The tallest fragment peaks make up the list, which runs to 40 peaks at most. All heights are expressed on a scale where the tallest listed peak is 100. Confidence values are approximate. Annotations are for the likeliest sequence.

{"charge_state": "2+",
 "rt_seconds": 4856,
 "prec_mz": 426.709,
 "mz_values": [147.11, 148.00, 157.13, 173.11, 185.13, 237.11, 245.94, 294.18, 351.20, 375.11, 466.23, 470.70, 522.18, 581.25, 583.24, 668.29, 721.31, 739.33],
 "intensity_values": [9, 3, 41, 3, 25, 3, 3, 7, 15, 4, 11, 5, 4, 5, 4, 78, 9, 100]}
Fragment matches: 739.33 is y7, 668.29 is y6, 157.13 is a2, 185.13 is b2, 351.20 is y3, 466.23 is y4, 721.31 is y7-H2O, 147.11 is y1, 294.18 is y2, 581.25 is y5, 375.11 is internal SDDG
Best candidate: IASDDGFK
Certainty: confident
Monoisotopic mass: 851.4025 Da
Share of listed intensity explained: 92%
Cleavages seen: 7 of 7
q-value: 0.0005
Source protein: Galectin-7 (LGALS7, P47929)
Residues: 92-99
Measured neutral mass: 851.403 Da

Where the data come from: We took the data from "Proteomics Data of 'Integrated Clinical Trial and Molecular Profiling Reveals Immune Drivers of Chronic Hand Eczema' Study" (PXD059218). The sample was sourced from Homo sapiens. Experimental condition: material: skin. For digestion, trypsin was used. Peptides were fragmented with HCD and the spectra were recorded on Orbitrap Exploris 480.